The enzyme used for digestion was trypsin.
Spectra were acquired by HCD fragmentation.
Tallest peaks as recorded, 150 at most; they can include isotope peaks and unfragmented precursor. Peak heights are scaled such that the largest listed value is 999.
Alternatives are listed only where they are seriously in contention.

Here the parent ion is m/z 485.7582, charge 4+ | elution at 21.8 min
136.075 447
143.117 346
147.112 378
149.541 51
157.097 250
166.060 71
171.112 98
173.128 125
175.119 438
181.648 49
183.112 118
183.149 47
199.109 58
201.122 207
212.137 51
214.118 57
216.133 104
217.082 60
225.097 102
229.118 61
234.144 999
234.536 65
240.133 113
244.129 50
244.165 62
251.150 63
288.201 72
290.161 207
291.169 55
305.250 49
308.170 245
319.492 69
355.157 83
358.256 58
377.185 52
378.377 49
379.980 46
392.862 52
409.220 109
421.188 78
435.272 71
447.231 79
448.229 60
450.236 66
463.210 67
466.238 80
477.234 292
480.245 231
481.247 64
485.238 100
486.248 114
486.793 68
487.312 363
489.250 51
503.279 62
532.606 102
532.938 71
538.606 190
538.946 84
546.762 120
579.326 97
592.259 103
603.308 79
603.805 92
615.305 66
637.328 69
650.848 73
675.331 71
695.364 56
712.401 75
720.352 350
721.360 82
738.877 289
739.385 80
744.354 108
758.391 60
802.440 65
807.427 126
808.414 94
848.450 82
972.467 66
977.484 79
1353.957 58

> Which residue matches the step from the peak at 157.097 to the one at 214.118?
Here the gap is 57.021, a match for glycine (G) with its residue mass of 57.021.

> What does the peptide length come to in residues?
Residue count: 17.

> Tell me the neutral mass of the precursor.
1939.004 Da [(m/z − 1.00728) × 4].

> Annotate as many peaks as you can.
internal GI-CO 143.12
y(1) 147.11
b(1) 157.10
internal GI 171.11
internal LD-CO 201.12
b(2) 214.12
y(2)-H2O 216.13
internal HS 225.10
internal LD 229.12
y(2) 234.14
internal KD 244.13
internal IH 251.15
internal GIH 308.17
internal IHSA 409.22
y(4) 477.23
y(8)-H2O++ 480.25
y(8)++ 489.25
y(14)+++ 538.61
y(9)++ 546.76
y(5) 592.26
y(10)++ 603.31
y(10)++ 13C 603.81
y(11)-H2O++ 650.85
y(12)++ 695.36
y(6) 720.35
y(6) 13C 721.36
y(13)++ 738.88
y(13)++ 13C 739.39
y(7) 848.45
y(8) 977.48

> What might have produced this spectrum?
[Carbamyl]-LGIHSALLDEKKDQDSK
Assignment confidence: confident
Close rivals: none close

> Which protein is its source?
Glutaredoxin-related protein 5, mitochondrial (GLRX5, Q86SX6), residues 141 to 157.

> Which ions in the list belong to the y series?
y1, y2, y4, y5, y6, y7, y8, y9, y10, y12, y13 and y14.

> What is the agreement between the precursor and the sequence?
Calc. m/z 485.7575, error +1.4 ppm.